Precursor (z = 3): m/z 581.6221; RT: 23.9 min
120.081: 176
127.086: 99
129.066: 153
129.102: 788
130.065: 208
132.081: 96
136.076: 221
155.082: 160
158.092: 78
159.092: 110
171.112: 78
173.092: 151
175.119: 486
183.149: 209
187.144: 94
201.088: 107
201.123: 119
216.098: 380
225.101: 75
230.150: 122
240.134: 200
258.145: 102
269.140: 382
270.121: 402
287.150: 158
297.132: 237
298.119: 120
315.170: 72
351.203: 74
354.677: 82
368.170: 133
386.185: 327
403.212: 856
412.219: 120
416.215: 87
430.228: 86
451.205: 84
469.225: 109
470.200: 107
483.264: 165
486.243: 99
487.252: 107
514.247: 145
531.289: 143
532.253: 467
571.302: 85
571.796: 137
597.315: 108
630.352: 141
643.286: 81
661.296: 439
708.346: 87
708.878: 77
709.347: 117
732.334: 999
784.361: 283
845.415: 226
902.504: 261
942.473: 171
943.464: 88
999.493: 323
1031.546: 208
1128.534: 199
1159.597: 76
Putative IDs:
#1 QWATKEGPIAEEPMR (confidence 0.99)
Calculated monoisotopic mass: 1741.8458 Da; Matched intensity: 57%; Backbone bonds with an ion: 10 of 14; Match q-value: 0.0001; Observed mass: 1741.844 Da; Specificity: one end was not made by the enzyme
Peaks accounted for:
m/z 127.09: int. GP-CO
m/z 155.08: int. GP
m/z 158.09: y1-NH3
m/z 159.09: Imm-W
m/z 173.09: int. AT
m/z 175.12: y1
m/z 201.09: int. AE
m/z 230.15: int. TK
m/z 240.13: int. KE-H2O
m/z 258.15: int. KE
m/z 287.15: a2
m/z 297.13: b2-H2O
m/z 298.12: b2-NH3
m/z 368.17: b3-H2O
m/z 386.19: b3
m/z 403.21: y3
m/z 412.22: int. KEGP
m/z 416.22: int. TKEG
m/z 430.23: int. ATKE
m/z 470.20: b4-NH3
m/z 514.25: y4-H2O
m/z 532.25: y4
m/z 597.32: b5-H2O
m/z 643.29: y5-H2O
m/z 661.30: y5
m/z 732.33: y6
m/z 784.36: b7-NH3
m/z 845.42: y7
m/z 942.47: y8
m/z 999.49: y9
m/z 1128.53: y10

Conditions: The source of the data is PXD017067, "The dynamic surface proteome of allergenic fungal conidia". The sample: organism: Alternaria alternata; material: resting conidia. The sample was digested using trypsin. Source instrument: Q Exactive.